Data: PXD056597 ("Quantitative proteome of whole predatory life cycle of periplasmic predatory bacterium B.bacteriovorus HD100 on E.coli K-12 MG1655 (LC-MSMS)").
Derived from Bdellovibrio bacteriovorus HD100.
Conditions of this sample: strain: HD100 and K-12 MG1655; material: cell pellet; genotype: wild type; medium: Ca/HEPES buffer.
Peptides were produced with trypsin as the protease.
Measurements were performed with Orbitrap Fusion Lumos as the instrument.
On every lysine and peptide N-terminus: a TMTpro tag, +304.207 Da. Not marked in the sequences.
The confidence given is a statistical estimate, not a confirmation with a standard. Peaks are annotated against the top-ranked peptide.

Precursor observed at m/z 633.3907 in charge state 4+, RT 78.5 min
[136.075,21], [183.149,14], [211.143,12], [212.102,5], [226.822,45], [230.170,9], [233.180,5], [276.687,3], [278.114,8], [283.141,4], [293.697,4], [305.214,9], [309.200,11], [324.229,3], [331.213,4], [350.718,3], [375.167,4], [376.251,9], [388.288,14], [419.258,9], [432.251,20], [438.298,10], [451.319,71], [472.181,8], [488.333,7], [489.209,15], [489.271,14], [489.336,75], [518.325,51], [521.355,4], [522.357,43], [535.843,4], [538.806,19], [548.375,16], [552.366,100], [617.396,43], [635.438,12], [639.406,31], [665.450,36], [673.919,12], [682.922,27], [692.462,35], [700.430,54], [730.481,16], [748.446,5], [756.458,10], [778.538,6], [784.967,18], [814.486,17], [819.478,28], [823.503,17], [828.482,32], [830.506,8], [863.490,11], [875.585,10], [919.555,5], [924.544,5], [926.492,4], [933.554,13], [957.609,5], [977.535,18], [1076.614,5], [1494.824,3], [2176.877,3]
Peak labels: 451.319 is y1; 552.366 is y2; 276.687 is y2 2+; 665.450 is y3; 778.538 is y4; 875.585 is y5; 438.298 is y5 2+; 419.258 is b1; 518.325 is b2; 617.396 is b3; 730.481 is b4; 639.406 is b6 2+; 682.922 is b7 2+; 756.458 is b8 2+; 784.967 is b9 2+; 828.482 is b10 2+; 933.554 is b12 2+; 673.919 is b7-H2O 2+; 819.478 is b10-H2O 2+; 924.544 is b12-H2O 2+; 183.149 is int. PL-CO; 211.143 is int. PL; 324.229 is int. PLI; 748.446 is int. IDKS; 305.214 is tag ion
Putative peptide: NVVIDKSFGSPLITK
Certainty: 0.99
Calculated monoisotopic mass: 2529.5352 Da
Mass error: -0.6 ppm
Bond coverage: 13 of 14
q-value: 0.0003
Source protein: Chaperonin GroEL (groEL, Q6MRI1)
Organism: Bdellovibrio bacteriovorus
Precursor neutral mass: 2529.534 Da
Residues the ladder does not order: D5-K6
Probable co-eluting peptide: AIPNYNVMGLAK (3+), giving 489.336 is b2; 522.357 is y2; 635.438 is y3; 692.462 is y4; 700.430 is b4; 823.503 is y5; 863.490 is b5; 977.535 is b6